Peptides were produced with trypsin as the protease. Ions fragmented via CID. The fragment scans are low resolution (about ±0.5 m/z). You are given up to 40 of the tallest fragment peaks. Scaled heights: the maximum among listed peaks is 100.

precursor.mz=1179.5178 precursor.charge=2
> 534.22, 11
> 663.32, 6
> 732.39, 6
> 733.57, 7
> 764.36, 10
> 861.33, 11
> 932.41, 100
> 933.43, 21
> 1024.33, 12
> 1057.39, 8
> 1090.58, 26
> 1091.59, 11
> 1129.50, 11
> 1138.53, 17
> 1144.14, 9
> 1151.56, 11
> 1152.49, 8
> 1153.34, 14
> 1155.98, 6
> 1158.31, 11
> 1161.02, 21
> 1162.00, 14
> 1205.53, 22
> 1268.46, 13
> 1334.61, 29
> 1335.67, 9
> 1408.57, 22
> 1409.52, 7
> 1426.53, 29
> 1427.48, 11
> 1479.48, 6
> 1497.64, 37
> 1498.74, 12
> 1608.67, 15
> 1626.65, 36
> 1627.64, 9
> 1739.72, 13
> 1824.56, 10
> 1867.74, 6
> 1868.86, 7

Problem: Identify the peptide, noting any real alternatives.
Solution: MLMDGAIEYEDGTPATEAQMGK
ID confidence: almost certain, 99%
Close rivals: -

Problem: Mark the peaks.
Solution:
- 534.22: y5
- 663.32: y6
- 732.39: b7
- 764.36: y7
- 861.33: b8
- 932.41: y9
- 933.43: y9 iso1
- 1024.33: b9
- 1057.39: y20²⁺
- 1090.58: y11
- 1091.59: y11 iso1
- 1153.34: b10
- 1205.53: y12
- 1268.46: b11
- 1334.61: y13
- 1335.67: y13 iso1
- 1408.57: b13-H2O
- 1426.53: b13
- 1427.48: b13 iso1
- 1479.48: y14-H2O
- 1497.64: y14
- 1498.74: y14 iso1
- 1608.67: y15-H2O
- 1626.65: y15
- 1627.64: y15 iso1
- 1739.72: y16

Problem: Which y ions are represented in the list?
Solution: y5, y6, y7, y9, y11, y12, y13, y14, y15, y16 and y20.